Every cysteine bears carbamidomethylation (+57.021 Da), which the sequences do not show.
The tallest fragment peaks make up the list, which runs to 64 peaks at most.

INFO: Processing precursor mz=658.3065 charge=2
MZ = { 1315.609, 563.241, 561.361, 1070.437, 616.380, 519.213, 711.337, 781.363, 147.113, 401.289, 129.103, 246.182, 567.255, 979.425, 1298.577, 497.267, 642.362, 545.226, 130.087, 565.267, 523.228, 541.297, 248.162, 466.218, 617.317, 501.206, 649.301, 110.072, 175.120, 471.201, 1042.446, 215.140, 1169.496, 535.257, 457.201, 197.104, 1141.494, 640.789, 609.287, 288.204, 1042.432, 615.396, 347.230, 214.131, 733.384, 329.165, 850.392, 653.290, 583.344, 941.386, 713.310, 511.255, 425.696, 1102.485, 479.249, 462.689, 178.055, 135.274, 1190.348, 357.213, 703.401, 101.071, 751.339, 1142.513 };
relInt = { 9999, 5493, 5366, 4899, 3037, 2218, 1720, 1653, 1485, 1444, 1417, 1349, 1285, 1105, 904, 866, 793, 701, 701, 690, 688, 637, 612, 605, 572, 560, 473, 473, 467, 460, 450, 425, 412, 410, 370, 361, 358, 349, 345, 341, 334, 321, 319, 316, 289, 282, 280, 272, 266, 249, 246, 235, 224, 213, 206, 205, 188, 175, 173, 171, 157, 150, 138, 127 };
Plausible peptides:
- GRHDVTDCEVK (confident, 99%)
Modifications: only the fixed ones
Chemical formula: C52H86N18O20S
Precursor error: -0.2 ppm
Matched intensity: 43%
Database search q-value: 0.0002
Observed mass: 1314.598 Da
Residues whose order the peaks leave open: G1-R2, H3-D4, T6-D7
Peaks accounted for: imm. H at 110.072, y1-H2O at 129.103, y1-NH3 at 130.087, y1 at 147.113, b2-NH3 at 197.104, b2 at 214.131, y2 at 246.182, y3-H2O at 357.213, y7++ at 425.696, b8-NH3++ at 462.689, b4 at 466.218, b8++ at 471.201, y4 at 535.257, p-H2O++ at 649.301, y6 at 751.339, b7 at 781.363, y7 at 850.392, b8 at 941.386, a9 at 1042.446, b9 at 1070.437, y9 at 1102.485, b10 at 1169.496, p at 1315.609

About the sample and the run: Sample from Enterobacter cloacae. Sample details: strain: ATCC 23355; material: cell lysate; extract: streptavidin enrichment of click-labelled proteins. The protease used was trypsin. Recorded on Q Exactive Plus. These are deconvoluted peaks, so an ion of higher charge, the precursor included, can appear at its 1+ m/z.